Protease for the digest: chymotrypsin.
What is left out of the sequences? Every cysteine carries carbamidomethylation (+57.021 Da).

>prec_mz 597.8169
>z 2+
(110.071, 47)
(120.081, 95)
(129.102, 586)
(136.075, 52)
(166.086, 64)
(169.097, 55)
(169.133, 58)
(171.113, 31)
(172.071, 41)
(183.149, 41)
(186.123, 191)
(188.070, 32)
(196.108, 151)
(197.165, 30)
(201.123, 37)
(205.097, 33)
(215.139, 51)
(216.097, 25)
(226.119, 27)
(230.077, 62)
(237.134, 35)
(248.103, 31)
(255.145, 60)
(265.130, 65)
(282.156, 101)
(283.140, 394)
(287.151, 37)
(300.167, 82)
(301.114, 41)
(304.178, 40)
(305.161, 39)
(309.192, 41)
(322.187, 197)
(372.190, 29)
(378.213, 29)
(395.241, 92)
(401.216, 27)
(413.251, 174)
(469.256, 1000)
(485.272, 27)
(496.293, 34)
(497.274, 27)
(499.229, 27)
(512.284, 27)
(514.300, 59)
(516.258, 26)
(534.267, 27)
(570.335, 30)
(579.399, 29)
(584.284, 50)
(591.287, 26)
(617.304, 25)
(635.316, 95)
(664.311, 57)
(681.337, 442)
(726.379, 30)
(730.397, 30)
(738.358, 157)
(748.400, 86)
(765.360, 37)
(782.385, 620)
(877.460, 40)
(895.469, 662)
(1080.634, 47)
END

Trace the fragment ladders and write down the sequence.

The precursor sits at m/z 597.8169 with charge 2+, so the neutral mass is 1193.619 Da.

Start at 19.018 (water plus a proton) and follow the y series from the C-terminus:
y1 166.086: +147.068 = F
y2 322.187: +156.101 = R
y3 469.256: +147.069 = F
y4 584.284: +115.028 = D
y5 681.337: +97.053 = P
y6 782.385: +101.048 = T
y7 895.469: +113.084 = L/I
Between the last y ion and the whole peptide (MH+): 299.16 = a gap consistent with L/I + W

b series, N-terminal residue first, counted from a proton (1.007):
b2 172.071: +171.064 = a gap consistent with G + N
b3 300.167: +128.096 = K
b4 413.251: +113.084 = L/I
b5 514.300: +101.049 = T
b7 726.379: +212.079 = a gap consistent with D + P
Whole peptide (MH+, less water) minus the last b ion: 450.24 = an unread stretch

Sequence with mass gaps: <171.064>KLTPDFRF. L stands for leucine or isoleucine, which have the same mass.

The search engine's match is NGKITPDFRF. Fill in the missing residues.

Gap 171.064 -> NG (171.064)
Total: 1193.619 Da calculated, 1193.619 Da from the precursor.

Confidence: secure
Fragment matches:
y1: 166.09
y2: 322.19
y3: 469.26
y4: 584.28
y5: 681.34
y6: 782.39
y7: 895.47
y8^2+: 512.28
b2: 172.07
b3: 300.17
b4: 413.25
b5: 514.30
b7: 726.38
y2-18: 304.18
y2-17: 305.16
y5-17: 664.31
y6-17: 765.36
y7-18: 877.46
b3-18: 282.16
b3-17: 283.14
b4-18: 395.24
b5-18: 496.29
b5-17: 497.27
int. GK: 186.12
int. IT: 215.14
int. PDFR: 516.26
imm F: 120.08